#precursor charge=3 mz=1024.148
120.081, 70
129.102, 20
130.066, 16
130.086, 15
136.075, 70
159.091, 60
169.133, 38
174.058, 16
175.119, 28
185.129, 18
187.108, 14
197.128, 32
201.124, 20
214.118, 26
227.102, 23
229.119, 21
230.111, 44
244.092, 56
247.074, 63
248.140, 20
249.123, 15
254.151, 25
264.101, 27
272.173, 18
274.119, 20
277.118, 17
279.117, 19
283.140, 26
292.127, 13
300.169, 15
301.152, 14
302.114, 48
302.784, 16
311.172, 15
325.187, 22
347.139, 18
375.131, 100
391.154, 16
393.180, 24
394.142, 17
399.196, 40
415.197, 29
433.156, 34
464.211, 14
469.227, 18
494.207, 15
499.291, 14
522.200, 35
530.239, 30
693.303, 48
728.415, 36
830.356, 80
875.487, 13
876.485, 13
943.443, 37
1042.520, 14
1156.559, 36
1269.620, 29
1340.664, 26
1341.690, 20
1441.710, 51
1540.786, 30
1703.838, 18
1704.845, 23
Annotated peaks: 120.081 (F immonium), 129.102 (y(1)-H2O), 130.086 (y(1)-NH3), 136.075 (Y immonium), 159.091 (W immonium), 185.129 (internal LA), 201.124 (internal VT), 214.118 (internal NV), 230.111 (internal TQ), 244.092 (internal DQ), 247.074 (b(2)), 272.173 (internal WL-CO), 274.119 (internal DW-CO), 279.117 (internal FM), 292.127 (internal QY), 300.169 (internal WL), 302.114 (internal DW), 347.139 (a(3)), 375.131 (b(3)), 394.142 (internal FMD), 399.196 (y(3)), 415.197 (internal DWL), 464.211 (internal ATQY), 494.207 (a(4)), 522.200 (b(4)), 530.239 (y(4)), 693.303 (y(5)), 830.356 (y(6)), 943.443 (y(7)), 1042.520 (y(8)), 1156.559 (y(9)), 1269.620 (y(10)), 1340.664 (y(11)), 1441.710 (y(12)), 1540.786 (y(13)), 1703.838 (y(14)), 1704.845 (y(14) isotope)
Candidates: {"MDQFMDWLATQYVTALNVIHYMHDK": "very high, 99%"}
Molecular formula: C139H204N34O39S3; Share of listed intensity explained: 69%; Cleavages seen: 15 of 24; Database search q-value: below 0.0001; From protein: Formate acetyltransferase (pflB, B4EV98); Protein positions: 480-504; Protein's organism: Proteus mirabilis

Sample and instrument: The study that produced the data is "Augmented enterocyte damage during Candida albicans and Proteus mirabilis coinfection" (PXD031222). Organisms in this study: Candida albicans and Proteus mirabilis HI4320. The study asks why coinfection of enterocytes with Candida albicans and Proteus mirabilis causes more host cell damage than either microbe alone. For proteomics, P. mirabilis was grown in plain cell culture medium (KBM) or in Candida-conditioned KBM (CCM) for 5 h. Bacterial pellets (proteome) and supernatants (secretome) were analysed to compare hemolysin HpmA abundance. Experimental condition: strain: HI4320; medium: KBM cell culture medium; treatment: none (unconditioned medium); time: 5 h. Proteins were subjected to digestion with trypsin. Data acquired on Q Exactive HF.